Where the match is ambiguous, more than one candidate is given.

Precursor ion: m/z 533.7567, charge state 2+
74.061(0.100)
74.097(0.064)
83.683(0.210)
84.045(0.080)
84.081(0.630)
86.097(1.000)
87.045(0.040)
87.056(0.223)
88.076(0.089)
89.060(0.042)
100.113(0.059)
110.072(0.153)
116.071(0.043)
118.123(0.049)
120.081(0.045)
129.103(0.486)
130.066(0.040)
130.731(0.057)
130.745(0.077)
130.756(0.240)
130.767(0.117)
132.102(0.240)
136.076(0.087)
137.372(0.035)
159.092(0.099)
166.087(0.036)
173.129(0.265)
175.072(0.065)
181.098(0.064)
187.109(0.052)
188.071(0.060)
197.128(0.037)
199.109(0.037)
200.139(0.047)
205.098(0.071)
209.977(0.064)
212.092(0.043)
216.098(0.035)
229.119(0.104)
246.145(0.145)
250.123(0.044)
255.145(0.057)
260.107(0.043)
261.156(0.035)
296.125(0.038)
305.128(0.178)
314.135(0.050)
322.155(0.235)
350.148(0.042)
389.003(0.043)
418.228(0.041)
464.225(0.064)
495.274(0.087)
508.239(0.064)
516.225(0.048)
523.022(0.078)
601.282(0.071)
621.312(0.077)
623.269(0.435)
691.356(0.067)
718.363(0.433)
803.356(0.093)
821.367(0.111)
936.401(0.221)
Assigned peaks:
Imm-L/I	86.097
Imm-K-NH3	84.081
b5	623.269
y1	132.102
Imm-N	87.056
y2	246.145
b7	821.367
y2-NH3	229.119
Imm-T	74.061
b7-H2O	803.356
Imm-Y	136.076
Imm-E-H2O	84.045
b4	508.239
int. DPT	314.135
int. DPT-H2O	296.125
b2-NH3	199.109
Leading candidate: KSYEDPTNI
Posterior probability: 99%
Mods: none
Formula: C46H71N11O18
Precursor mass error: +0.9 ppm
Explained intensity: 43%
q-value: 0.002
Protein: Spectrin alpha chain, erythrocytic 1 (SPTA1, P02549)
Position in protein: 79-87
Neutral mass: 1065.499 Da

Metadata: Derived from Homo sapiens. Sample conditions: material: leukemic blasts; clinical group: acute myeloid leukemia; extract: MHC class I peptides. Enzyme: none (no digestion step). Mass spectrometer used: Q Exactive HF.